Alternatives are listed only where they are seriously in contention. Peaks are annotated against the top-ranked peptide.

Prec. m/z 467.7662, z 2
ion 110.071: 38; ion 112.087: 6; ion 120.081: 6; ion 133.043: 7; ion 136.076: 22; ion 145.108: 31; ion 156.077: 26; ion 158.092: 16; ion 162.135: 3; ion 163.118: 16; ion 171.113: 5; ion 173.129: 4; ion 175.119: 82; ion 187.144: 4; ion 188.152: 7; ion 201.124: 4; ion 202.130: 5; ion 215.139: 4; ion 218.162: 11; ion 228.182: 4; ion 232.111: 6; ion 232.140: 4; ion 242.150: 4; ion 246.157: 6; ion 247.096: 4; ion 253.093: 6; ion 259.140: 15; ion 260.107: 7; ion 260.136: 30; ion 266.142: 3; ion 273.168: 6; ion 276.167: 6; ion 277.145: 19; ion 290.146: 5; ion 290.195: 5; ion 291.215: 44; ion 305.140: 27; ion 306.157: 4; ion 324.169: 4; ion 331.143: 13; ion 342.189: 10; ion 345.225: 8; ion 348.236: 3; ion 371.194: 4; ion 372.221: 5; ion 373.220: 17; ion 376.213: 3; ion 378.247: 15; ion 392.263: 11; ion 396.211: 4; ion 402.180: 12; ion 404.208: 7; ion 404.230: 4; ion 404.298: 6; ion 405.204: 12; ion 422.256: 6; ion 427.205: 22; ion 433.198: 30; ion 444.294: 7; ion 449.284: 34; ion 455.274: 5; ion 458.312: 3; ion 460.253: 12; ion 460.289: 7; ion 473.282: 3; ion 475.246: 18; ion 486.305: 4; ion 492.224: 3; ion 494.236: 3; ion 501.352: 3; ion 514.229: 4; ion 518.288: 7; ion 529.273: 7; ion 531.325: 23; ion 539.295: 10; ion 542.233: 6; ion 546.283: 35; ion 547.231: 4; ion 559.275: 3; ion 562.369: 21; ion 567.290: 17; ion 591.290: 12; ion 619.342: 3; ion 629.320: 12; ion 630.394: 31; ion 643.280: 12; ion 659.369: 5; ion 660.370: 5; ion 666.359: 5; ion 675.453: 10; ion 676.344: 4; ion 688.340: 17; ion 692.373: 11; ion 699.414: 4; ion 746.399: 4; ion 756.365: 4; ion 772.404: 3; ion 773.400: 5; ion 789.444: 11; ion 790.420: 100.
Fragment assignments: 175.12 -> y1, 276.17 -> y2, 460.29 -> y4, 531.33 -> y5, 630.39 -> y6, 305.14 -> b1, 404.21 -> b2, 475.25 -> b3, 546.28 -> b4, 659.37 -> b5, 158.09 -> y1-NH3, 259.14 -> y2-NH3, 372.22 -> y3-NH3, 277.15 -> a1, 376.21 -> a2, 518.29 -> a4, 242.15 -> internal VAA, 112.09 -> R-NH3 immonium, 133.04 -> C(cam) immonium, 145.11 -> intact tag
Best candidate: [iTRAQ4plex]-C[Carbamidomethyl]VAALTR (very high)
Monoisotopic mass: 933.5188 Da | Error: -1.0 ppm | Share of listed intensity explained: 29% | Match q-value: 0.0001 | From protein: Cullin-associated NEDD8-dissociated protein 1 (Cand1, Q6ZQ38)

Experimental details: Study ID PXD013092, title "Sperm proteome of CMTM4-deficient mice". Species: Mus musculus. Sample details: material: sperm; itraq mix: Cmtm4 knockout and wild type. Proteolysis was carried out with trypsin. The experiment used Q Exactive as its mass spectrometer.